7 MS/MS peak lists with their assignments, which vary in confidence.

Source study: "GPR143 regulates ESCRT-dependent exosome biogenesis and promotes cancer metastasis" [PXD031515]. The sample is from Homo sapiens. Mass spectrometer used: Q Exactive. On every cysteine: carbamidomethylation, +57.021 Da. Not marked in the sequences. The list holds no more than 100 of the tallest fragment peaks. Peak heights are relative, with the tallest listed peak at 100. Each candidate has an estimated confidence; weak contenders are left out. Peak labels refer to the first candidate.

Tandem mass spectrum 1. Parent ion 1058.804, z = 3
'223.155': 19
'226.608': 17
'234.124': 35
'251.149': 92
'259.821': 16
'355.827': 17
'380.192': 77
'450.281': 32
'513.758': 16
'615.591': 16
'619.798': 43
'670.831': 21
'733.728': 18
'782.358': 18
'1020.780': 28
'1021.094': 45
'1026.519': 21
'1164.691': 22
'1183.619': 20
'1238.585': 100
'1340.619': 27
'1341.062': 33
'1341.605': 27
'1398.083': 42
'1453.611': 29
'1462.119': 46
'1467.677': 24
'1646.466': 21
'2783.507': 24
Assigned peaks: none made
ID: unassigned

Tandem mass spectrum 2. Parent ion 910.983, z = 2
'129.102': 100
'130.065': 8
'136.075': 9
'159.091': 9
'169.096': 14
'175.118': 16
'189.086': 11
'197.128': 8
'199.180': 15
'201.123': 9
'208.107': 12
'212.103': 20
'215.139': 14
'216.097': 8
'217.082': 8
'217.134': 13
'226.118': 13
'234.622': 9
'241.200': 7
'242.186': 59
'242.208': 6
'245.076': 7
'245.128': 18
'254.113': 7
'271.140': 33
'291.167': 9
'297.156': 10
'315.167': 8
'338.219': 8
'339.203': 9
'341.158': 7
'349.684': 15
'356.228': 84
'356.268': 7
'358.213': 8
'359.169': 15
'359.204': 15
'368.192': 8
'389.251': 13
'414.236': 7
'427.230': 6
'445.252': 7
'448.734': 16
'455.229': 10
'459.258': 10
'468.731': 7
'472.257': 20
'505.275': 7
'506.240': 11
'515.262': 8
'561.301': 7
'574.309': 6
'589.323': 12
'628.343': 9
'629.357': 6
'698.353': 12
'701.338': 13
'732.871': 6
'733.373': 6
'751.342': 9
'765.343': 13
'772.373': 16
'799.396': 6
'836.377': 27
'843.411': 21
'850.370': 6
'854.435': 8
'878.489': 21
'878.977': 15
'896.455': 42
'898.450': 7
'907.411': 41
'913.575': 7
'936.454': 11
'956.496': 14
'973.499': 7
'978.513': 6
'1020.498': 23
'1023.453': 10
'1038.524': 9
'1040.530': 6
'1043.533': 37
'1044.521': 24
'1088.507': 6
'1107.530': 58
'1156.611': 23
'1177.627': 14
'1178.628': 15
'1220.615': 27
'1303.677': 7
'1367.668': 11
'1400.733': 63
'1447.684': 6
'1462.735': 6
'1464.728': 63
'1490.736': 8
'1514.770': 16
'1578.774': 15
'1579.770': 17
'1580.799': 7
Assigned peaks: 175.118: y1, 359.204: y3, 506.240: y4, 765.343: y6, 836.377: y7, 907.411: y8, 1020.498: y9, 1107.530: y10, 1220.615: y11, 1367.668: y12, 1464.728: y13, 732.871: y13 2+, 1578.774: y14, 242.186: b2, 356.228: b3, 245.128: y2-NH3, 701.338: y6-CH4SO, 772.373: y7-CH4SO, 843.411: y8-CH4SO, 956.496: y9-CH4SO, 1043.533: y10-CH4SO, 1156.611: y11-CH4SO, 1303.677: y12-CH4SO, 1400.733: y13-CH4SO, 1514.770: y14-CH4SO, 338.219: b3-H2O, 339.203: b3-NH3, 878.489: prec-CH4SO 2+, 358.213: int(PFL), 359.169: int(NPF), 445.252: int(PFLS), 472.257: int(NPFL), 629.357: int(PFLSLA), 733.373: y13 2+ isotope, 878.977: prec-CH4SO 2+ isotope, 1044.521: y10-CH4SO isotope, 1579.770: y14 isotope, 1580.799: y14 2nd isotope
ID: IKNPFLSLAACVM[Oxidation]PSR at M+1 - 99%
Formula: C80H134N22O22S2
Residues the ladder does not order: I1-K2, C11-V12, P14-S15

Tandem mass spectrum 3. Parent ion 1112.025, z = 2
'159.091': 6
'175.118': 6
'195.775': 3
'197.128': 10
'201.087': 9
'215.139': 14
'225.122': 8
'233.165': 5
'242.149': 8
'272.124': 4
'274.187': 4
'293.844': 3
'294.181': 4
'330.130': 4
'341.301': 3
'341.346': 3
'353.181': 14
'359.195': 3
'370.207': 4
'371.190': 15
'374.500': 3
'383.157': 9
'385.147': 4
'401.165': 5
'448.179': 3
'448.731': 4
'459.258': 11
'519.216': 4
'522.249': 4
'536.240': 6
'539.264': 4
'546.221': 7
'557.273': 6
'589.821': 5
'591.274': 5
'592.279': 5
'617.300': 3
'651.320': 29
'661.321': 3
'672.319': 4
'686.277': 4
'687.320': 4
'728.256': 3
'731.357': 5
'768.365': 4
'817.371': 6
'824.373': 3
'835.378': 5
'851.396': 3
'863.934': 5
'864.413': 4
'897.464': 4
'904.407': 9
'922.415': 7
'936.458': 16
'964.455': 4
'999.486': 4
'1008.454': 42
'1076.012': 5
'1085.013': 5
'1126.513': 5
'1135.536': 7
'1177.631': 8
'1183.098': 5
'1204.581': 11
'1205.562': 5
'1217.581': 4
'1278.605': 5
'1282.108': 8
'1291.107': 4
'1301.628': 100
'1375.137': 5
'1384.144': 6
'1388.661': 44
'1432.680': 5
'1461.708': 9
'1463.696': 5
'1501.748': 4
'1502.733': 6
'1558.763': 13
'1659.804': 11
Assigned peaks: 175.118: y1, 274.187: y2, 824.373: y6, 1008.454: y8, 1204.581: y10, 1301.628: y11, 651.320: y11 2+, 1388.661: y12, 1501.748: y13, 1558.763: y14, 1659.804: y15, 201.087: b2, 330.130: b3, 401.165: b4, 835.378: b8, 922.415: b9, 383.157: b4-H2O, 546.221: b5-H2O, 817.371: b8-H2O, 904.407: b9-H2O, 197.128: int(PV), 272.124: int(AEA), 294.181: int(PPV), 359.195: int(TGLS), 1502.733: y13 isotope
ID: EAEAYTGLSPPVPSFNCEVR - 99%
Formula: C97H147N25O33S
Residues the ladder does not order: E1-A2, P11-V12, P13-S14, F15-E18

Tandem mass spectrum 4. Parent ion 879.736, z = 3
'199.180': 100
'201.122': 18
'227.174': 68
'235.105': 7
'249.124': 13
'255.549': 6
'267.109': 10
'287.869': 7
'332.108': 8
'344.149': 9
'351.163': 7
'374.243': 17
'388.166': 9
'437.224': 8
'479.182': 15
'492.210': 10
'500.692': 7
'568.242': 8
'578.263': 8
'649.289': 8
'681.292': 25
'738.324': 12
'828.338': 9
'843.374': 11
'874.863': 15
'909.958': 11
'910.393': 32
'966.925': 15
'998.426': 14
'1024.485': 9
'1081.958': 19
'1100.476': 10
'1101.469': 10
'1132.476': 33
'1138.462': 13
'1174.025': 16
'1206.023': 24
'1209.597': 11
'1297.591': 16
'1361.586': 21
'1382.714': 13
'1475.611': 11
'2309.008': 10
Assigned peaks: 578.263: y5, 998.426: y8, 568.242: y9 2+, 1361.586: y11, 681.292: y11 2+, 1475.611: y12, 738.324: y12 2+, 874.863: y14 2+, 910.393: y15 2+, 966.925: y16 2+, 1081.958: y18 2+, 1132.476: y19 2+, 1206.023: y20 2+, 227.174: b2, 374.243: b3, 1297.591: y11-CH4SO, 649.289: y11-CH4SO 2+, 1100.476: y19-CH4SO 2+, 1174.025: y20-CH4SO 2+, 199.180: a2, 249.124: int(FT), 267.109: int(EH), 332.108: int(TDD), 344.149: int(DDI), 388.166: int(CIN), 479.182: int(FTDD)
ID: ILFTDDIACINPEHCM[Oxidation]LVCGSR - 99%
Formula: C110H177N31O36S4
Residues the ladder does not order: C9-I10, P12-E13, C15-L17, V18-R22

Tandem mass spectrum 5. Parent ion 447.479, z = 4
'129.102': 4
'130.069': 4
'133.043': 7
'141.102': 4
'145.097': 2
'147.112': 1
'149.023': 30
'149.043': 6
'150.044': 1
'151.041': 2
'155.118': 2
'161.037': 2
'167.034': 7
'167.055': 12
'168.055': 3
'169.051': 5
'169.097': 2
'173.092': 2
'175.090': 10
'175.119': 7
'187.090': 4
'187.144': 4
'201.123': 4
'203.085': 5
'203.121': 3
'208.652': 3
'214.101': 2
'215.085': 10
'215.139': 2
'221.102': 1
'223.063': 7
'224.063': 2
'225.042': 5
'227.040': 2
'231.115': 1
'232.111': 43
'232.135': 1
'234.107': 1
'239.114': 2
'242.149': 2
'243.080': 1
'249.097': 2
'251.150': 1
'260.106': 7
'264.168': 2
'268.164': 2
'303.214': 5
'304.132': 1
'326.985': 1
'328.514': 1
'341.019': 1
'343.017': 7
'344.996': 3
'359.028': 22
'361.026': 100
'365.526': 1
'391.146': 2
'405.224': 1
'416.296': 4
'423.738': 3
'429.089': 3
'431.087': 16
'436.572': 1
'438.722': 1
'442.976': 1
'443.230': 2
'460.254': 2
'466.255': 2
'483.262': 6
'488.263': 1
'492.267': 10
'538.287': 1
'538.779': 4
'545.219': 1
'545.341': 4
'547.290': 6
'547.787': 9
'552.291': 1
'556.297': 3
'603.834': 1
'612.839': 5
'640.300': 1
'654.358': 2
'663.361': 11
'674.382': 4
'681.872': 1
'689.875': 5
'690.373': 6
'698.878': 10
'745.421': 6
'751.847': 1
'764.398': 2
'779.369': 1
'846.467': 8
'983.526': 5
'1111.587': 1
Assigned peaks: 175.119: y1, 303.214: y2, 416.296: y3, 208.652: y3 2+, 545.341: y4, 674.382: y5, 745.421: y6, 846.467: y7, 423.738: y7 2+, 983.526: y8, 492.267: y8 2+, 328.514: y8 3+, 1111.587: y9, 556.297: y9 2+, 612.839: y10 2+, 663.361: y11 2+, 698.878: y12 2+, 466.255: y12 3+, 764.398: y13 2+, 260.106: b2, 391.146: b3, 264.168: y4-H2O 2+, 483.262: y8-H2O 2+, 547.290: y9-H2O 2+, 547.787: y9-NH3 2+, 603.834: y10-H2O 2+, 654.358: y11-H2O 2+, 689.875: y12-H2O 2+, 690.373: y12-NH3 2+, 545.219: b5-H2O, 133.043: a1, 232.111: a2, 442.976: prec-H2O 4+, 304.132: int(MAT), 443.230: prec-H2O 4+ isotope
ID: CVMATLQHTAEEIKR - 99%
Formula: C74H127N23O24S2
Residues the ladder does not order: C1-V2

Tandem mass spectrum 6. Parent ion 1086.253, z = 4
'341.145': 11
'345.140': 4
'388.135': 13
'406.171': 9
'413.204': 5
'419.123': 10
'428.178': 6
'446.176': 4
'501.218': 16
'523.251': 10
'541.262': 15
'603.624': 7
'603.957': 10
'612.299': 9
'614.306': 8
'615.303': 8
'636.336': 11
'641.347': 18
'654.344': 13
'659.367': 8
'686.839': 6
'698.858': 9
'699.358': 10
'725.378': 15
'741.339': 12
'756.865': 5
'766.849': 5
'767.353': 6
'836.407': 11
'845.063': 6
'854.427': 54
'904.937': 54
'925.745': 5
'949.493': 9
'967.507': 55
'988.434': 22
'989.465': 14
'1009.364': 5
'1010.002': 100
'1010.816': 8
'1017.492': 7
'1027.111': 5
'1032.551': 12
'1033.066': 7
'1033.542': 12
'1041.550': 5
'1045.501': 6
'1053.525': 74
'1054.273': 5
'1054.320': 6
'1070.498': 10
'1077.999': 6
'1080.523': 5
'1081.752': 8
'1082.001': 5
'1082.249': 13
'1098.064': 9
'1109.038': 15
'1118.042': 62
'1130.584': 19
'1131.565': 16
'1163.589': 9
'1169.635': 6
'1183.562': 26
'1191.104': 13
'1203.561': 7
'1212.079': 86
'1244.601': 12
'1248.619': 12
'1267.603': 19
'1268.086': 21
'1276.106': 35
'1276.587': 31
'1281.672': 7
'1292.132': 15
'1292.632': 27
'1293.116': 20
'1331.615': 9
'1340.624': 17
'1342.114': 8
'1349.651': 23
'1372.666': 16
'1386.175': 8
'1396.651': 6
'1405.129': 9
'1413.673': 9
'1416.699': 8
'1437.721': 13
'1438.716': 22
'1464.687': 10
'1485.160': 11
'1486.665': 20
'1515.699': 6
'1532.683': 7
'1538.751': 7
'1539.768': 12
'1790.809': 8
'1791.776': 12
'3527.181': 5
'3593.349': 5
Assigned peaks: 1281.672: y10, 641.347: y10 2+, 698.858: y11 2+, 904.937: y15 2+, 603.624: y15 3+, 1010.002: y17 2+, 1053.525: y18 2+, 1118.042: y19 2+, 1183.562: y20 2+, 1212.079: y21 2+, 1276.106: y22 2+, 1340.624: y23 2+, 1405.129: y24 2+, 1485.160: y25 2+, 1267.603: y32 3+, 541.262: b5, 654.344: b6, 725.378: b7, 854.427: b8, 967.507: b9, 1130.584: b10, 1244.601: b11, 1372.666: b12, 1532.683: b13, 1790.809: b15, 1109.038: y19-H2O 2+, 1203.561: y21-NH3 2+, 1331.615: y23-H2O 2+, 1396.651: y24-NH3 2+, 523.251: b5-H2O, 636.336: b6-H2O, 836.407: b8-H2O, 949.493: b9-H2O, 1515.699: b13-NH3, 1081.752: prec-NH3 4+, 341.145: int(PQD), 406.171: int(YNQ), 419.123: int(CEE), 428.178: int(PQDS), 446.176: int(EQGM), 612.299: int(PQDSIA), 603.957: y15 3+ isotope, 699.358: y11 2+ isotope, 1082.001: prec-NH3 4+ isotope, 1082.249: prec-NH3 4+ 2nd isotope, 1276.587: y22 2+ isotope
ID: IPQDSIAEIYNQCEEQGMESPLPAEDDNAIREHLCIR at M+1 - 90%; alternatively PIQDSIAEIYNQCEEQGMESPLPAEDDNAIREHLCIR at M+1 - 5%
The peaks leave doubt about the order of one residue pair.
Formula: C181H286N52O66S3
Residues the ladder does not order: I1-S5, P21-L22, P23-D26, N28-R37

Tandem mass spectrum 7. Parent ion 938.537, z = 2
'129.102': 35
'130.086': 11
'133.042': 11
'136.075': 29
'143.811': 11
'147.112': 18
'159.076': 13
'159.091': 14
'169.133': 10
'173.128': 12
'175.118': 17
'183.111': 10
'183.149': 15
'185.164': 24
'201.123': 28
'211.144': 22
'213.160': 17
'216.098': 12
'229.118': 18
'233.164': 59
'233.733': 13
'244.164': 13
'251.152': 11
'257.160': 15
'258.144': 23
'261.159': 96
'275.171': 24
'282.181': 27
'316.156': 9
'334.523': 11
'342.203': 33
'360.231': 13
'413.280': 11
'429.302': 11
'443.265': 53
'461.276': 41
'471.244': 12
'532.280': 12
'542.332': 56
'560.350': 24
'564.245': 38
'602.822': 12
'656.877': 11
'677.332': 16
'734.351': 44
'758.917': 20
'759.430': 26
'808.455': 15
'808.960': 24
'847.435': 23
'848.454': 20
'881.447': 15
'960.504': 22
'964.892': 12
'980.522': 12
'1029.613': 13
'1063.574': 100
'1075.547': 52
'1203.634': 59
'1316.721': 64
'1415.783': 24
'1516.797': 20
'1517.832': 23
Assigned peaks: 147.112: y1, 275.171: y2, 564.245: y4, 677.332: y5, 734.351: y6, 847.435: y7, 960.504: y8, 1075.547: y9, 1203.634: y10, 1316.721: y11, 1415.783: y12, 758.917: y13 2+, 808.455: y14 2+, 261.159: b2, 360.231: b3, 461.276: b4, 560.350: b5, 1029.613: b9, 129.102: y1-H2O, 130.086: y1-NH3, 257.160: y2-H2O, 258.144: y2-NH3, 443.265: b4-H2O, 542.332: b5-H2O, 233.164: a2, 173.128: int(VT-CO), 183.111: int(VT-H2O), 185.164: int(LV-CO), 201.123: int(VT), 213.160: int(LV), 229.118: int(DL), 342.203: int(DLL), 413.280: int(LVTV), 133.042: Imm-C(cam), 759.430: y13 2+ isotope, 808.960: y14 2+ isotope
ID: FLVTVIKDLLGLCEQK - 99%
Formula: C86H146N20O24S
Residues the ladder does not order: F1-L2, C13-E14